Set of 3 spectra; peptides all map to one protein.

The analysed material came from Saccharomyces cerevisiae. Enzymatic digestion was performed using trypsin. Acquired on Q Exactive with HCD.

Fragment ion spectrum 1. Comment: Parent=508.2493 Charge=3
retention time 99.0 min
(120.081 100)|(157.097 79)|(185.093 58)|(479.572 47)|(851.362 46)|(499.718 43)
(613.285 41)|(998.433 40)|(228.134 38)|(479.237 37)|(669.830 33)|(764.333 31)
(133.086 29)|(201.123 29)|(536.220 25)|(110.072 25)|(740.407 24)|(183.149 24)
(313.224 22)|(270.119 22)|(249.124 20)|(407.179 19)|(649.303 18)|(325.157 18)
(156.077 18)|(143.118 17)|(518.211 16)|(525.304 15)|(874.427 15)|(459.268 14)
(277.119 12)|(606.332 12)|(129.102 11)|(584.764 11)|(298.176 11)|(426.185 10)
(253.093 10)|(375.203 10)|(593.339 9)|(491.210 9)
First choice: SPLGGIFSDIEHNH
Match probability: 0.99
Other contenders: none close
Ions assigned: immonium F 120.081, a2 157.097, b2 185.093, y13+++ iso1 479.572, y7 851.362, y8++ 499.718, y11++ 613.285, y8 998.433, LGG internal 228.134, y13+++ 479.237, y12++ 669.830, y6 764.333, y4 536.220, immonium H 110.072, y2 270.119, y3 407.179, y5 649.303, y5++ 325.157, y1 156.077, y4-H2O 518.211, b6 525.304, b9 874.427, y10++ 584.764, b3 298.176, y7++ 426.185, y2-NH3 253.093, GGIF internal 375.203, y8-NH3++ 491.210

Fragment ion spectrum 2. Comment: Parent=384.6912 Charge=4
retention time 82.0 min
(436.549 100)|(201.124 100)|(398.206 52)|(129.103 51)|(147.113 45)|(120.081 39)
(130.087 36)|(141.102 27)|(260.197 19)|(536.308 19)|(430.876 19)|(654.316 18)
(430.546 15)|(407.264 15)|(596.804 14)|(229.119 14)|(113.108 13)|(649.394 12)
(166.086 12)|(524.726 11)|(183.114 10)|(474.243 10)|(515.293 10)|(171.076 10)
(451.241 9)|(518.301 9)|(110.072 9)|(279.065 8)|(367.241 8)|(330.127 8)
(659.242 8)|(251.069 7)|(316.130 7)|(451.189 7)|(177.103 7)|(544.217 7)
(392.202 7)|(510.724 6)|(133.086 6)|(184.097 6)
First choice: DLDM[Dioxidation]KDHLEFLK
Match probability: 0.90
Other contenders: none close
Ions assigned: y10+++ 436.549, a2 201.124, y9+++ 398.206, y1-H2O 129.103, y1 147.113, immonium F 120.081, y1-NH3 130.087, y2 260.197, y4 536.308, y10++ 654.316, y3 407.264, y9++ 596.804, b2 229.119, y5 649.394, y11+++ 474.243, y8++ 515.293, y7++ 451.241, y4-H2O 518.301, immonium H 110.072, DM[Dioxidation] internal 279.065, DM[Dioxidation]-CO internal 251.069, M[Dioxidation]KDH internal 544.217

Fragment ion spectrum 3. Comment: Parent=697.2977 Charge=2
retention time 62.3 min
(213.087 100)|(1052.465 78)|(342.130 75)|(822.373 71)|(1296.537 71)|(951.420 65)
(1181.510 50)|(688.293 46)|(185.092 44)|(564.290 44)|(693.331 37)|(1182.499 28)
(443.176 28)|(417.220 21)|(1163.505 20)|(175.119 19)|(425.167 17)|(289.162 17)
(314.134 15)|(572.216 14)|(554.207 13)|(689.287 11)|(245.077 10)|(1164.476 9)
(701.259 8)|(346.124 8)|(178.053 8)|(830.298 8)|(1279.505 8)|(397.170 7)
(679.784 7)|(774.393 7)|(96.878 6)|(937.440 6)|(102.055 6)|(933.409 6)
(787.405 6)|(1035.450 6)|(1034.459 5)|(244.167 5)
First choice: PDETEEEFQNR
Match probability: 0.99
Other contenders: none close
Ions assigned: b2 213.087, y8 1052.465, b3 342.130, y6 822.373, y10 1296.537, y7 951.420, y9 1181.510, parent-H2O++ 688.293, a2 185.092, y4 564.290, y5 693.331, b4 443.176, y3 417.220, y9-H2O 1163.505, y1 175.119, b4-H2O 425.167, y2 289.162, a3 314.134, b5 572.216, b5-H2O 554.207, DE internal 245.077, y9-NH3 1164.476, b6 701.259, DET internal 346.124, b7 830.298, y10-NH3 1279.505, immonium E 102.055, y7-H2O 933.409, y8-NH3 1035.450, y8-H2O 1034.459

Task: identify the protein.
5'-3' exoribonuclease 1 (XRN1, P22147).